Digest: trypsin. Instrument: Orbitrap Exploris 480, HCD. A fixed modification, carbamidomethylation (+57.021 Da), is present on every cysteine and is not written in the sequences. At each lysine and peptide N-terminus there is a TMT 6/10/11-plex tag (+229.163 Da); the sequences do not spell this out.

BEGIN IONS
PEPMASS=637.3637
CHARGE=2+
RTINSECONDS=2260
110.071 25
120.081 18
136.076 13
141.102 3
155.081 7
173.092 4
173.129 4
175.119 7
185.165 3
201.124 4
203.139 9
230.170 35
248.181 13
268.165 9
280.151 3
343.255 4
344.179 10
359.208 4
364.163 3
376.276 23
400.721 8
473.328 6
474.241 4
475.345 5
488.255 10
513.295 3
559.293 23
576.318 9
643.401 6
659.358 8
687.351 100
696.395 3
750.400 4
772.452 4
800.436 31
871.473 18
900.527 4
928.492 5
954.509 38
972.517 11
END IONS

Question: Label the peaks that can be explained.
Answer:
687.351 → b4
954.509 → b7-18
230.170 → cleaved tag
800.436 → b5
559.293 → b3
871.473 → b6
972.517 → b7
488.255 → b2
203.139 → y2
659.358 → a4
155.081 → internal AT-18
201.124 → internal TV
173.092 → internal AT
173.129 → internal TV-28

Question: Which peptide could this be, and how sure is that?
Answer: EEAQLATVLA [near certain]

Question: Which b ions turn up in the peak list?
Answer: b2, b3, b4, b5, b6 and b7.

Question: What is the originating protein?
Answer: Beta-1,4-glucuronyltransferase 1 (B4GAT1, O43505), residues 130 to 139.

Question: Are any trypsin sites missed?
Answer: Missed cleavages: none.